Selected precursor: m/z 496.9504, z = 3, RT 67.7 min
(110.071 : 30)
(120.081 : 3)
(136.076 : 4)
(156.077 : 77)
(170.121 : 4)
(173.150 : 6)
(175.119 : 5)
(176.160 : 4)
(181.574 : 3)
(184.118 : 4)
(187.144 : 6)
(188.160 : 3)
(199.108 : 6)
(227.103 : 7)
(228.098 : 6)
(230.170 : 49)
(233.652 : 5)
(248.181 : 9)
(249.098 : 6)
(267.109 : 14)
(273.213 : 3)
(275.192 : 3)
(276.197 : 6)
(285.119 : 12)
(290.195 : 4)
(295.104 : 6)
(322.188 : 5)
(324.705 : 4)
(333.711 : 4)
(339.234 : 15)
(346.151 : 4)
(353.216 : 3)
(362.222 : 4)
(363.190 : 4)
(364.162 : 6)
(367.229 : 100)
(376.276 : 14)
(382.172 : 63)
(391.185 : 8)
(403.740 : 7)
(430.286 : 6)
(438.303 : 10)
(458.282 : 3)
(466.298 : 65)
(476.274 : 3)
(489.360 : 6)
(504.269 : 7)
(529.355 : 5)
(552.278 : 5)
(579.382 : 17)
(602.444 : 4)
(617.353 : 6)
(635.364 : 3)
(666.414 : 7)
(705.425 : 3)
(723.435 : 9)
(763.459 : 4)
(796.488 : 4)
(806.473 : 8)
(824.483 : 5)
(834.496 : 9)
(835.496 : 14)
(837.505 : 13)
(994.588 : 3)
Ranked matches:
1. [TMT6plex]-HVLSGTLGIPEH (99%)
Modified residues: a TMT 6/10/11-plex tag on the N-terminus
Molecular formula: C64[13C]4H110N17[15N]O19
Bonds covered: 11 of 11
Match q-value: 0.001
Species: Mus musculus
Neutral mass: 1487.829 Da
Specificity: one end was not made by the enzyme
Order taken from the database: none
Explained peaks: 367.229 (b1); 156.077 (y1); 466.298 (b2); 382.172 (y3); 230.170 (intact tag); 110.071 (immonium H); 579.382 (b3); 339.234 (a1); 267.109 (y2-H2O); 285.119 (y2); 438.303 (a2); 723.435 (b5); 806.473 (b6-H2O); 227.103 (PE internal); 403.740 (b6-H2O++); 666.414 (b4); 199.108 (PE-CO internal); 364.162 (y3-H2O); 824.483 (b6); 552.278 (y5); 233.652 (b2++); 324.705 (b4-H2O++); 290.195 (b3++); 362.222 (b5++); 333.711 (b4++); 184.118 (b1++); 796.488 (a6); 353.216 (b5-H2O++); 994.588 (b8); 705.425 (b5-H2O)

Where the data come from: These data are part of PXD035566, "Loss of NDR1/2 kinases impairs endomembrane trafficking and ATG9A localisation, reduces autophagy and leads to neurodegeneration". The sample material stems from Mus musculus. Sample details: strain: C57BL/6J background; material: hippocampus; time: postnatal day 20; extract: total proteome (phospho-enrichment flow-through), high-pH reversed-phase fraction; tmt mix: 5 control and 5 Ndr1/2 double knockout hippocampi; fraction: high-pH fraction 4. Digest: trypsin. How were the spectra acquired? On Orbitrap Eclipse, using HCD.